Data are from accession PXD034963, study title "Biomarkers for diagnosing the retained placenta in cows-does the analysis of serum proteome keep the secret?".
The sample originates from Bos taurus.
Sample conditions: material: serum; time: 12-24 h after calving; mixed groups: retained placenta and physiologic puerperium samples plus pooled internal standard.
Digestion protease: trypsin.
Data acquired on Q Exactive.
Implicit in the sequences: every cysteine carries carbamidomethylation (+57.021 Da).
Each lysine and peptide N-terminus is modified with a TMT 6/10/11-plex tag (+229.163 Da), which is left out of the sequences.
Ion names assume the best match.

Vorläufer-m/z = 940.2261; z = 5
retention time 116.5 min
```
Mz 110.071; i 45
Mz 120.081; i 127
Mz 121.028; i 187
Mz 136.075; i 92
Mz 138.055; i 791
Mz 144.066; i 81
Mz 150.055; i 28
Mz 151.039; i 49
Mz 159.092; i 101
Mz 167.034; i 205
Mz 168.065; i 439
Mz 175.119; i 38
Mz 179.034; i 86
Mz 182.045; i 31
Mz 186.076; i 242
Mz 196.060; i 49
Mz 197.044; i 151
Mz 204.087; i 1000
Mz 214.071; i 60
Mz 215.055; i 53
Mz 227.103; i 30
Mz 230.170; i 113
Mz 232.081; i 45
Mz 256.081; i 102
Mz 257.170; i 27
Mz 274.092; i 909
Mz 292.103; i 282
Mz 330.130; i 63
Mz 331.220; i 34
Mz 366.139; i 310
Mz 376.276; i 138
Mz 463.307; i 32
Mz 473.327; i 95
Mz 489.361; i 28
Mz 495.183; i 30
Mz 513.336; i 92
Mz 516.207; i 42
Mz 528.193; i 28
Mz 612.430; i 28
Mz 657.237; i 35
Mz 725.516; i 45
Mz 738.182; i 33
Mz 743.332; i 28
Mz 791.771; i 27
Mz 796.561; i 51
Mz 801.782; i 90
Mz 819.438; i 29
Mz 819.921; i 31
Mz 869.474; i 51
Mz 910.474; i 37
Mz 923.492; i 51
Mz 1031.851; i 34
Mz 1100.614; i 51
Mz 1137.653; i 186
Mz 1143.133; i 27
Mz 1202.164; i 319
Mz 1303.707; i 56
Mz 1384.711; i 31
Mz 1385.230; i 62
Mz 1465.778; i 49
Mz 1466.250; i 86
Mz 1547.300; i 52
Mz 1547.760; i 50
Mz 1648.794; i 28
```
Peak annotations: -
Top hit: none found